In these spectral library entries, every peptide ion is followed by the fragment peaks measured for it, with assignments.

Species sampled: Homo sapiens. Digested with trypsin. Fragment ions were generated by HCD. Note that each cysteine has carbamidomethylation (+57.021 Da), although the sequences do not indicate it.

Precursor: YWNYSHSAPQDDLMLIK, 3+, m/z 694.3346
110.072 | 20 H immonium
119.050 | 12
120.081 | 4
129.103 | 21 y1-H2O
130.066 | 10
130.087 | 14 y1-NH3
132.081 | 14
136.076 | 100 Y immonium
147.114 | 20 y1
159.092 | 24 W immonium
169.077 | 4
175.119 | 11
185.166 | 13
187.088 | 20
191.082 | 83
201.125 | 19 internal DL-CO
207.089 | 8 internal SH-H2O
213.161 | 15
225.100 | 18 internal SH
226.120 | 15 internal PQ
228.135 | 11
229.119 | 16 internal DL
245.133 | 8 internal LM
260.198 | 15 y2
277.135 | 9
278.114 | 4 internal NY
284.103 | 5
294.121 | 7
294.184 | 4
305.130 | 8
322.157 | 63 a2
341.148 | 13 internal PQD
350.151 | 32 b2
358.218 | 7 internal LML
360.164 | 5
373.283 | 11 y3
456.174 | 24 internal PQDD
464.195 | 8 b3
475.193 | 8 internal YSHS
496.298 | 7
502.211 | 7 internal NYSH
504.324 | 12 y4
536.792 | 4 y9++
569.259 | 7 internal PQDDL
571.235 | 5
589.247 | 9
617.412 | 14 y5
629.343 | 9
630.385 | 18
642.268 | 11
643.258 | 12
660.272 | 13
732.436 | 9 y6
813.385 | 12
847.465 | 14 y7
866.428 | 4 y15++
875.472 | 8
958.502 | 8 y8-NH3
1061.544 | 9
1072.575 | 35 y9
1080.591 | 14
1115.436 | 7
1143.610 | 11 y10
1230.639 | 11 y11
Est. probability: 99%